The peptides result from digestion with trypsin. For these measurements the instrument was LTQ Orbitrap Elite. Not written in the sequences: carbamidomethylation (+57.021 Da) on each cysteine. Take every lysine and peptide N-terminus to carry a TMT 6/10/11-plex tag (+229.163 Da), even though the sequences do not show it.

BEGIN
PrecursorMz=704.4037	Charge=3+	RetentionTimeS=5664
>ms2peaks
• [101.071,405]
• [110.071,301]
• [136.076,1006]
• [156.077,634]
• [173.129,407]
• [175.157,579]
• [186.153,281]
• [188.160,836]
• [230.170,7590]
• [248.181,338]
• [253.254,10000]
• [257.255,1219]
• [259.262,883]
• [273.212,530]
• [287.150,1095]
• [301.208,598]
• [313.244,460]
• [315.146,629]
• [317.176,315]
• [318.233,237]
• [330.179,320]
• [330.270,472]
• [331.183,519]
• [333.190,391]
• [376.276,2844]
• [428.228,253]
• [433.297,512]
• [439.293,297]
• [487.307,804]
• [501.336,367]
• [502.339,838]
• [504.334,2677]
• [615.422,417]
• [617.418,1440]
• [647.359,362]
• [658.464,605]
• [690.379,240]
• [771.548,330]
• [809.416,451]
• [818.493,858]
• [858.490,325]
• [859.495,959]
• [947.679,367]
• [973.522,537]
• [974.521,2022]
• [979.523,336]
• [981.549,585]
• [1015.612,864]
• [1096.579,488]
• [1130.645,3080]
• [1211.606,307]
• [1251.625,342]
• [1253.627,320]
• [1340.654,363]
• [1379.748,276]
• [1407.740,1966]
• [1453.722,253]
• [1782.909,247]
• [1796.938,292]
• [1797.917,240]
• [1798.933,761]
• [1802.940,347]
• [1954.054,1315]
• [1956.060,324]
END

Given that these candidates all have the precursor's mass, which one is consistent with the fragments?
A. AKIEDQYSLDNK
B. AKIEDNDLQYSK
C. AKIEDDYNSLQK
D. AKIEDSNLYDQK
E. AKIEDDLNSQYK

Final answer: C, AKIEDDYNSLQK. For the b and y ions, the match counts are 9 for A, 9 for B, 16 for C, 10 for D and 11 for E.

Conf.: 0.99
Peaks accounted for:
101.071 → immonium Q
136.076 → immonium Y
230.170 → whole tag
273.212 → a1
301.208 → b1
376.276 → y1
487.307 → y2-NH3
504.334 → y2
617.418 → y3
647.359 → b7++
658.464 → b2
771.548 → b3
818.493 → y5
981.549 → y6
1015.612 → b5
1096.579 → y7
1130.645 → b6
1211.606 → y8
1340.654 → y9
1379.748 → a8
1407.740 → b8
1453.722 → y10